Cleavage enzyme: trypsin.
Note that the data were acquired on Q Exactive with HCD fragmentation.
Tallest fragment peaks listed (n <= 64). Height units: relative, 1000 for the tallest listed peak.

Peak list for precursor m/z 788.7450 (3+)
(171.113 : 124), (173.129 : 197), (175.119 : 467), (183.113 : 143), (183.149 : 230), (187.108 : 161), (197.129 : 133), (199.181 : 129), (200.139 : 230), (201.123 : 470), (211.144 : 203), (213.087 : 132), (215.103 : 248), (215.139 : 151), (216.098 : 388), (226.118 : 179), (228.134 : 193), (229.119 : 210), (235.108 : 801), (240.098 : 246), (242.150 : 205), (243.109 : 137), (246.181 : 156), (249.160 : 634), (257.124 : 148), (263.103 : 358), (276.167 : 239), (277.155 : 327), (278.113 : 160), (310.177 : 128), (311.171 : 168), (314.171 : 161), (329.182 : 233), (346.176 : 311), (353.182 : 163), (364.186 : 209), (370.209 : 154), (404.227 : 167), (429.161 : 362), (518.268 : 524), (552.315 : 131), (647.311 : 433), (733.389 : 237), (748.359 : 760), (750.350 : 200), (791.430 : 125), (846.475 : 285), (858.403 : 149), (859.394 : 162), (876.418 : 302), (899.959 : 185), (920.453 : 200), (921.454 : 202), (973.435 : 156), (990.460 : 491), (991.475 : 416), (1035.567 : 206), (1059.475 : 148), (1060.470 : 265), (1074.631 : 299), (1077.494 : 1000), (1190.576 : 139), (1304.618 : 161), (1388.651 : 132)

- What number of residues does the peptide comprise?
  20 residues in total.

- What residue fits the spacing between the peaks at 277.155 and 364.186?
  The gap amounts to 87.031; the matching residue is serine (S) at residue mass 87.032.

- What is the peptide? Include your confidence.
  LYSLQQLITNISNQTENQTR
Confidence: very strong

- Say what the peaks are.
  173.13 [int. SL-CO], 175.12 [y1+], 183.11 [int. SL-H2O], 197.13 [int. IT-H2O], 200.14 [int. NI-CO], 201.12 [int. SL], 215.14 [int. IT], 216.10 [int. TN], 228.13 [int. NI], 242.15 [int. LQ], 243.11 [int. NQ], 249.16 [a2+], 257.12 [int. QQ], 276.17 [y2+], 277.16 [b2+], 311.17 [int. SLQ-H2O], 329.18 [int. SLQ], 346.18 [b3-H2O+], 364.19 [b3+], 370.21 [int. LQQ], 404.23 [y3+], 518.27 [y4+], 647.31 [y5+], 733.39 [b6+], 748.36 [y6+], 846.48 [b7+], 858.40 [y7-H2O+], 859.39 [y7-NH3+], 876.42 [y7+], 973.44 [y8-NH3+], 990.46 [y8+], 1059.48 [y9-H2O+], 1060.47 [y9-NH3+], 1077.49 [y9+], 1190.58 [y10+], 1304.62 [y11+], 1388.65 [y12-NH3+]

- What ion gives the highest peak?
  The identity of the m/z 1077.494 peak is y9+: the last 9 residues (SNQTENQTR), charge 1+.